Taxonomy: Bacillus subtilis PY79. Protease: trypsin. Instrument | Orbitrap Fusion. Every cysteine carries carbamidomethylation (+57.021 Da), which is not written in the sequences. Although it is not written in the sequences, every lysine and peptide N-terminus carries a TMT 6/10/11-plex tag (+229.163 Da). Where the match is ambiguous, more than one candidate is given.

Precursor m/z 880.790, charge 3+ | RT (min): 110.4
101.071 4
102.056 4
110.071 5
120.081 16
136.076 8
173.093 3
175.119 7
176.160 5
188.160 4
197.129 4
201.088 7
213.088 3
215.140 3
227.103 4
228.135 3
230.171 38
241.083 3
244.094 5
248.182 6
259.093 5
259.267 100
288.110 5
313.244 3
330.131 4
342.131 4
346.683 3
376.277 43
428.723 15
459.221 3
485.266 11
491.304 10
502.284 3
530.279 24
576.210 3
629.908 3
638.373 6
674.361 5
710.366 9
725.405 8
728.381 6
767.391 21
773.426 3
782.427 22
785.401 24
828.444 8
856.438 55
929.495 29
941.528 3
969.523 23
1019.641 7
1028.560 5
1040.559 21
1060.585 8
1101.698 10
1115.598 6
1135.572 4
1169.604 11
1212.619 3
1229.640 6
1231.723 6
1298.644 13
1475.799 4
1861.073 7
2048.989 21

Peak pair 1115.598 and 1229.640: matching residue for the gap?
Observed 114.042, residue mass 114.043, matched to asparagine (N).

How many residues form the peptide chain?
It contains 22 residues.

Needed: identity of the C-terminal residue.
Residue: lysine (K).

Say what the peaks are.
102.056 [imm E]; 120.081 [imm F]; 173.093 [internal AE-28]; 201.088 [internal AE]; 227.103 [internal EP]; 228.135 [internal IN]; 230.171 [intact tag]; 241.083 [internal EE-18]; 244.094 [internal GGE]; 259.093 [internal EE]; 330.131 [internal AEE]; 376.277 [y1]; 491.304 [y2]; 502.284 [a4]; 530.279 [b4]; 638.373 [y3]; 710.366 [b6-18]; 725.405 [y4]; 728.381 [b6]; 767.391 [b7-18]; 782.427 [y5]; 785.401 [b7]; 828.444 [a8]; 856.438 [b8]; 929.495 [y6]; 941.528 [a9]; 969.523 [b9]; 1028.560 [y7]; 1040.559 [b10]; 1115.598 [y8]; 1169.604 [b11]; 1212.619 [y9-17]; 1229.640 [y9]; 1298.644 [b12]

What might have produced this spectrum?
GGGEPTGALAEEINSVFGSFDK [firm]

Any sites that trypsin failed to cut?
None.

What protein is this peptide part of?
Superoxide dismutase [Mn] (sodA, P54375), residues 93 to 114.